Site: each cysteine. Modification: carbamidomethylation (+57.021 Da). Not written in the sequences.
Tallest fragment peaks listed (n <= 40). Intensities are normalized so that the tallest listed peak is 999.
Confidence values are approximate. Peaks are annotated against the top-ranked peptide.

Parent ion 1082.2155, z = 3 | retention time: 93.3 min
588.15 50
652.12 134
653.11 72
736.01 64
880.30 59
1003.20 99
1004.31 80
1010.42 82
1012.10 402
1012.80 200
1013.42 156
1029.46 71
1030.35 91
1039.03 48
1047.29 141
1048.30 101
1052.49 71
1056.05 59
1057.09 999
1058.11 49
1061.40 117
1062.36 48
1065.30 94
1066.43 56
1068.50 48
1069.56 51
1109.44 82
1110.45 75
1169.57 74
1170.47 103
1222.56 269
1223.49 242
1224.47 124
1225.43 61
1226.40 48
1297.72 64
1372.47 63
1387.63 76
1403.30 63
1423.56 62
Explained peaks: 652.12 [y(6)]; 880.30 [y(8) +DI]; 1065.30 [y(11) +GGA]; 1012.10 [y(20)²⁺]; 1068.50 [y(21)²⁺ +L]; 1109.44 [b(10)]; 1222.56 [b(11) +L]; 1010.42 [b(19)²⁺]; 1047.29 [y(11)-H2O]; 653.11 [y(6) iso1]; 1048.30 [y(11)-H2O iso1]; 1066.43 [y(11) iso1]; 1223.49 [b(11) iso1]
Interpretation: IIAQVLEDNLLPGAICSLVCGGADIGTTM(+15.99)AR
Conf.: uncertain
Measured neutral mass: 3243.625 Da

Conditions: Sample details: material: liver. The proteins were cleaved with trypsin. Fragmentation mode: CID. Expect fragment mass errors of up to 0.5 m/z.